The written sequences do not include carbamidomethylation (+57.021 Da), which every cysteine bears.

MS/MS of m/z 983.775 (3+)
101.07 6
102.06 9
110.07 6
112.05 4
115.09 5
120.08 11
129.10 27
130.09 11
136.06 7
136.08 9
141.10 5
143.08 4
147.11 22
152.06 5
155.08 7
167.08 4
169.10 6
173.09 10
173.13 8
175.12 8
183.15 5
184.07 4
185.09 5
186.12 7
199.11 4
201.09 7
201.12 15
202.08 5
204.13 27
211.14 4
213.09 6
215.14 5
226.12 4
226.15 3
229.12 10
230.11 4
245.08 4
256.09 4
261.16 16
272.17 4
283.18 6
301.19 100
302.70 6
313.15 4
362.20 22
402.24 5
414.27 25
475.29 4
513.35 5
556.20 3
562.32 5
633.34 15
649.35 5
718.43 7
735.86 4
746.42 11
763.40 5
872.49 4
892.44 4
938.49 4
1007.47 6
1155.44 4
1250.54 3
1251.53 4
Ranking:
* AASNIEDHDDSLTAEGNS(ph)DAETIVLPGK - 40%
* AASNIEDHDDSLTAEGNSDAET(ph)IVLPGK - 30%
* AASNIEDHDDSLT(ph)AEGNSDAETIVLPGK - 10%
* AASNIEDHDDS(ph)LTAEGNSDAETIVLPGK - 5%
Too few site-determining ions to place the modification firmly.
Protein: Uncharacterized protein (NCU00388, Q7RYS2)
Location: 76-103
Organism: Neurospora crassa
Precursor neutral mass: 2948.303 Da
Assigned peaks for the first candidate: immonium E at 102.06; immonium H at 110.07; a_2+ at 115.09; y_1-H2O+ at 129.10; y_1-NH3+ at 130.09; b_2+ at 143.08; y_1+ at 147.11; y_2-H2O+ at 186.12; y_2+ at 204.13; b_3+ at 230.11; y_3-H2O+ at 283.18; y_3+ at 301.19; y_4+ at 414.27; y_5+ at 513.35; b_12-H2O+ at 1250.54

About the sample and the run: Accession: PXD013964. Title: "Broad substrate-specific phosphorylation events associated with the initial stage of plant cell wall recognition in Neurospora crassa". The sample analysed here came from Neurospora crassa. The protein sample was treated with trypsin for digestion. Run on Q Exactive.